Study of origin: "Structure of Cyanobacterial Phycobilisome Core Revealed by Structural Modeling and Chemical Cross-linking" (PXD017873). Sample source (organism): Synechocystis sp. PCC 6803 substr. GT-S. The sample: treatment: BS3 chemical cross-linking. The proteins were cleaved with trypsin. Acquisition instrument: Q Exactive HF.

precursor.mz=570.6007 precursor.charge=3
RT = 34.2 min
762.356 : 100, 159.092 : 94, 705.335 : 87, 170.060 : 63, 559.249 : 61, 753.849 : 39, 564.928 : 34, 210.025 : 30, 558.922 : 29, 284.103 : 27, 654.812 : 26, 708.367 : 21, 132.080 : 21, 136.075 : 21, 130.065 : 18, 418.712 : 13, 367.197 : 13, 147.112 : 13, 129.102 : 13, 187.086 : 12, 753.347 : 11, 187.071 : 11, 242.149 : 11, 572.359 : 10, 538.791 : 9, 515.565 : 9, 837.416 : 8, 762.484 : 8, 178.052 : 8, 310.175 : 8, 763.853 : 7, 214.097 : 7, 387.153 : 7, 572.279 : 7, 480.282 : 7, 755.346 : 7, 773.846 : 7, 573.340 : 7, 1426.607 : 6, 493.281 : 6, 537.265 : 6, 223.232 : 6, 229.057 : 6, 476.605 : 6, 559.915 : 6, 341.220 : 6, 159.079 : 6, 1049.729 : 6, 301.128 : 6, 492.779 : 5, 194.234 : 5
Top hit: WNTGREEEGGNLGYK
Confidence in the match: confident
Could also be: none in contention
Formula: C73H108N22O26; Explained intensity: 56%; Backbone bonds with an ion: 9 of 14; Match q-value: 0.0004; Taxon: Synechocystis sp.; Neutral mass: 1708.780 Da; Stretches of unproven order: G4-E7, G9-N11
Assigned peaks: 129.10: y1-H2O; 136.08: immonium Y; 147.11: y1; 159.09: immonium W; 187.07: internal EG; 284.10: b2-NH3; 301.13: b2; 310.18: y2; 367.20: y3; 480.28: y4; 564.93: precursor-NH3+++; 654.81: y12++; 705.34: y13++; 708.37: y7; 753.35: y14-H2O++; 753.85: y14-NH3++; 762.36: y14++; 837.42: y8